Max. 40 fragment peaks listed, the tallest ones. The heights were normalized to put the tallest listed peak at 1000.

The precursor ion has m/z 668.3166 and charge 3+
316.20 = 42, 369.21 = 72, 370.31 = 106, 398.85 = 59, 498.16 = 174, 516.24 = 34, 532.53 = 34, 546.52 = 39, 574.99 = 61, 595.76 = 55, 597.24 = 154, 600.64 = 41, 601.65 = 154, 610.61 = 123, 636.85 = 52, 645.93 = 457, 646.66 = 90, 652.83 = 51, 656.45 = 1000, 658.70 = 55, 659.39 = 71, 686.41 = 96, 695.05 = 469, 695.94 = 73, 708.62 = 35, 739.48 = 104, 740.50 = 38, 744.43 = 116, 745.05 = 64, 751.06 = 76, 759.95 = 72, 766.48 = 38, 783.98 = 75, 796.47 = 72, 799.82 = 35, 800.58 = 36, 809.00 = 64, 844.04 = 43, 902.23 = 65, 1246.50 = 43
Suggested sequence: EAWEVARS(ph)PTGPPGLAER - 0.70; EAWEVARSPT(ph)GPPGLAER - 0.25
Assigned peaks (first sequence): 739.48 y7; 370.31 y7^2; 796.47 y8; 398.85 y8^2; 659.39 y12^2; 695.05 y13^2; 744.43 y14^2; 809.00 y15^2; 902.23 y16^2; 601.65 y16^3; 516.24 b4; 686.41 b6; 532.53 y11-H3PO4^2; 610.61 y12-H3PO4^2; 645.93 y13-H3PO4^2; 759.95 y15-H3PO4^2; 369.21 b3-H2O; 597.24 b5-H2O; 1246.50 b11-H2O; 498.16 y10^2 or b4-H2O; 740.50 y7 iso1

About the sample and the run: Recorded for this sample: organism: Chlamydomonas reinhardtii; material: cells; genotype: tar1-1 mutant; medium: photoautotrophic, nitrogen-deficient, air with 5% CO2. Proteolysis was carried out with trypsin. The instrument used was LTQ Orbitrap. Fragment m/z values are accurate only to about 0.5.